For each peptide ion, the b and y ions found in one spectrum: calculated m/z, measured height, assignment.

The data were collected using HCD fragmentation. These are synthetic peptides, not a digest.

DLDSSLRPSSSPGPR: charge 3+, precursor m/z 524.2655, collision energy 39
[175.119, 63] <y1+>
[213.627, 18] <y4++>
[229.118, 170] <b2+>
[272.172, 21] <y2+>
[329.193, 23] <y3+>
[344.145, 30] <b3+>
[392.701, 41] <y8++>
[426.246, 127] <y4+>
[470.752, 51] <y9++>
[513.278, 31] <y5+>
[527.294, 84] <y10++>
[570.810, 166] <y11++>
[600.310, 39] <y6+>
[614.326, 788] <y12++>
[671.839, 999] <y13++>
[687.342, 45] <y7+>
[728.381, 13] <y14++>
[784.395, 549] <y8+>
[787.394, 8] <b7+>

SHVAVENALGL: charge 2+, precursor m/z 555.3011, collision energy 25
[132.102, 109] <y1+>
[189.123, 470] <y2+>
[225.098, 27] <b2+>
[302.207, 118] <y3+>
[312.161, 7] <b6++>
[324.167, 34] <b3+>
[369.182, 127] <b7++>
[373.245, 16] <y4+>
[395.204, 42] <b4+>
[404.701, 432] <b8++>
[461.243, 85] <b9++>
[487.287, 8] <y5+>
[489.754, 69] <b10++>
[494.272, 83] <b5+>
[616.330, 11] <y6+>
[623.315, 62] <b6+>
[737.358, 198] <b7+>
[808.395, 999] <b8+>
[921.479, 372] <b9+>
[978.500, 144] <b10+>

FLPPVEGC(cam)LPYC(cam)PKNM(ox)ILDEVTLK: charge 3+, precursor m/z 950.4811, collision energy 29
[147.113, 360] <y1+>
[260.197, 419] <y2+>
[261.160, 554] <b2+>
[361.245, 395] <y3+>
[460.313, 227] <y4+>
[589.356, 301] <y5+>
[704.383, 197] <y6+>
[708.892, 376] <y12++>
[788.907, 79] <y13++>
[817.467, 237] <y7+>
[870.439, 91] <y14++>
[886.929, 132] <b15++>
[918.965, 427] <y15++>
[1077.586, 77] <y9+>
[1084.033, 238] <y18++>
[1148.555, 163] <y19++>
[1191.629, 218] <y10+>
[1246.615, 317] <y21++>
[1295.142, 131] <y22++>
[1295.623, 999] <b22++>
[1416.777, 209] <y12+>

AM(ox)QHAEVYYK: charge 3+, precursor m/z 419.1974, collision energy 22
[147.113, 131] <y1+>
[219.080, 125] <b2+>
[237.123, 19] <y3++>
[242.602, 124] <b4++>
[278.121, 85] <b5++>
[286.658, 27] <y4++>
[310.176, 122] <y2+>
[342.642, 111] <b6++>
[347.138, 16] <b3+>
[351.179, 5] <y5++>
[386.697, 52] <y6++>
[455.227, 142] <y7++>
[473.239, 211] <y3+>
[473.708, 34] <b8++>
[484.197, 100] <b4+>
[519.256, 375] <y8++>
[555.234, 26] <b5+>
[555.240, 26] <b9++>
[572.308, 206] <y4+>
[592.774, 999] <y9++>
[684.277, 58] <b6+>
[701.350, 118] <y5+>
[772.388, 101] <y6+>
[783.345, 65] <b7+>
[909.446, 29] <y7+>
[946.409, 66] <b8+>

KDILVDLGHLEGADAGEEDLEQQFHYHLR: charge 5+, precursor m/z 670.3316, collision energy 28
[175.119, 309] <y1+>
[244.129, 90] <b2+>
[288.203, 91] <y2+>
[357.213, 81] <b3+>
[425.262, 182] <y3+>
[496.282, 107] <b9++>
[500.759, 111] <y7++>
[564.789, 146] <y8++>
[588.325, 230] <y4+>
[617.346, 110] <b11++>
[629.310, 480] <y9++>
[645.856, 86] <b12++>
[681.375, 178] <b13++>
[684.393, 110] <b6+>
[685.852, 460] <y10++>
[725.384, 222] <y5+>
[738.888, 766] <b14++>
[743.365, 999] <y11++>
[774.407, 257] <b15++>
[802.918, 326] <b16++>
[807.887, 442] <y12++>
[867.439, 196] <b17++>
[872.453, 183] <y6+>
[900.919, 202] <y14++>
[989.474, 200] <b19++>
[1000.511, 109] <y7+>

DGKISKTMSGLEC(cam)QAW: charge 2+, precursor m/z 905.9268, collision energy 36
[205.097, 999] <y1+>
[276.134, 394] <y2+>
[301.151, 500] <b3+>
[414.235, 986] <b4+>
[501.267, 319] <b5+>
[503.255, 68] <b10++>
[559.797, 84] <b11++>
[624.319, 148] <b12++>
[629.362, 109] <b6+>
[730.409, 144] <b7+>
[768.363, 77] <b14++>
[861.450, 141] <b8+>
[948.482, 155] <b9+>
[1005.503, 116] <b10+>
[1118.587, 244] <b11+>
[1247.630, 282] <b12+>
[1407.661, 100] <b13+>

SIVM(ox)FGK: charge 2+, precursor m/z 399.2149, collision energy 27
[147.113, 38] <y1+>
[201.123, 230] <b2+>
[204.134, 51] <y2+>
[299.157, 66] <y5++>
[300.192, 14] <b3+>
[351.203, 218] <y3+>
[355.699, 26] <y6++>
[498.238, 167] <y4+>
[597.307, 999] <y5+>
[710.391, 18] <y6+>